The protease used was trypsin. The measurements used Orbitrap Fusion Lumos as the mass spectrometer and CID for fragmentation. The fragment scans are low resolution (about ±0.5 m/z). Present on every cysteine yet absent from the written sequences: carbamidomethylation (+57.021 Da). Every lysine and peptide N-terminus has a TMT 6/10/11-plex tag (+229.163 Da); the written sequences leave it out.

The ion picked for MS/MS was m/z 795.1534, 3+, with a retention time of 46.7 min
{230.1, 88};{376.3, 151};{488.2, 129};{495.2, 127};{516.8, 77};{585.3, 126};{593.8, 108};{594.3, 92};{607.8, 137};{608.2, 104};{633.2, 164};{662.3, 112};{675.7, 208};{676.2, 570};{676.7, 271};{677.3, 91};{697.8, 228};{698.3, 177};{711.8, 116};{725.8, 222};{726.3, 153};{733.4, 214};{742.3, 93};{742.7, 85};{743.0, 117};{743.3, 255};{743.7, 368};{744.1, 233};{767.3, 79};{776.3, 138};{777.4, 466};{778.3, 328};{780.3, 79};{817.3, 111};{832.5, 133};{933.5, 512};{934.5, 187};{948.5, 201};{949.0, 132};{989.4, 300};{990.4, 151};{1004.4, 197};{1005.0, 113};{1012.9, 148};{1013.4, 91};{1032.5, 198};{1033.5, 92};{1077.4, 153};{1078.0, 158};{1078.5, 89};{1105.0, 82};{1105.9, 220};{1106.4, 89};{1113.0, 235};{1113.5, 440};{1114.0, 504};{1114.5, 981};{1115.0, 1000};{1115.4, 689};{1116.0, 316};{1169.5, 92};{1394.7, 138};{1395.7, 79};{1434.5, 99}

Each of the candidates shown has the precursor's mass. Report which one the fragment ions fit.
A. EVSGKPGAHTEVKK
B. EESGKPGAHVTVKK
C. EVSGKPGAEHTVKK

B, peptide EESGKPGAHVTVKK.

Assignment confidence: 0.99
Annotation: y1 376.3, b2 488.2, b5^2 495.2, y5^2 516.8, y6^2 585.3, b8^2 607.8, b9^2 676.2, y9^2 697.8, b10^2 725.8, y2 733.4, b11-H2O^2 767.3, b11^2 776.3, y3 832.5, y4 933.5, y4 13C 934.5, y12^2 948.5, b5 989.4, b5 13C 990.4, y13^2 1012.9, y5 1032.5, y5 13C 1033.5, y6 1169.5, y9 1394.7, y9 13C 1395.7